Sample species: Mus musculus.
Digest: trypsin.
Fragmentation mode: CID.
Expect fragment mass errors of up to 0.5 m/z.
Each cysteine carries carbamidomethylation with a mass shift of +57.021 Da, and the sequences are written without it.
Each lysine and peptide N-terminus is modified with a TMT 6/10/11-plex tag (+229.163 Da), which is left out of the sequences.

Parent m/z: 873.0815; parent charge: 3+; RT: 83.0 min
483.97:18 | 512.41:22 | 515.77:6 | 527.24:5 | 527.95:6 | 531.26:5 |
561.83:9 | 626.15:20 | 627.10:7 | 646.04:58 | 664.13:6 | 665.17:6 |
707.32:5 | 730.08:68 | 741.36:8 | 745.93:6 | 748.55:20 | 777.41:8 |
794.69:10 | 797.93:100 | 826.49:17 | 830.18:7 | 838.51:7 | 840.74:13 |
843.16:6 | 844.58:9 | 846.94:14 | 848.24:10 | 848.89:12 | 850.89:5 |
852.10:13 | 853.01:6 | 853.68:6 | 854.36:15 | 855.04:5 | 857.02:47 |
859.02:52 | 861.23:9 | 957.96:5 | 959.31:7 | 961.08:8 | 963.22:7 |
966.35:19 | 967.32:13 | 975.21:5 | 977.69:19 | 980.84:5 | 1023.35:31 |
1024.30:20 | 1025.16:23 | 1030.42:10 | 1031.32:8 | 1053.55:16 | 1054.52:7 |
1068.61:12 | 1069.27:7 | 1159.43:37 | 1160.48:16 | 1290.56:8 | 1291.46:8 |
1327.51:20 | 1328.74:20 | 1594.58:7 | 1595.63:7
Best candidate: APES[+79.9663]PPAAEPAPAVGPAGDPCPPR
Assignment confidence: fairly high, 90%
Chemical formula: C108[13C]4H175N29[15N]O38PS
Precursor error: -0.8 ppm
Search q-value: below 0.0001
Species: Mus musculus
Observed mass: 2616.223 Da
Residues the ladder does not order: A1-E3, S4-A7, P10-A11, P12-A13, P16-G18, P20-R24
Labelled peaks: 512.41 is y10^2, 527.24 is b3, 561.83 is y11^2, 626.15 is y5, 627.10 is y5 iso1, 646.04 is y13^2, 730.08 is y15^2, 741.36 is y6, 748.55 is b13^2, 777.41 is b15-H3PO4^2, 794.69 is y16^2, 797.93 is b14^2, 826.49 is b15^2, 840.74 is parent-H3PO4^3, 861.23 is b17-H3PO4^2 or b7-H3PO4, 959.31 is b7, 966.35 is y9, 967.32 is y9 iso1, 1023.35 is y10, 1024.30 is y10 iso1, 1030.42 is b8, 1031.32 is b8 iso1, 1159.43 is b9, 1160.48 is b9 iso1, 1290.56 is y13, 1291.46 is y13 iso1, 1327.51 is b11, 1594.58 is b14, 1595.63 is b14 iso1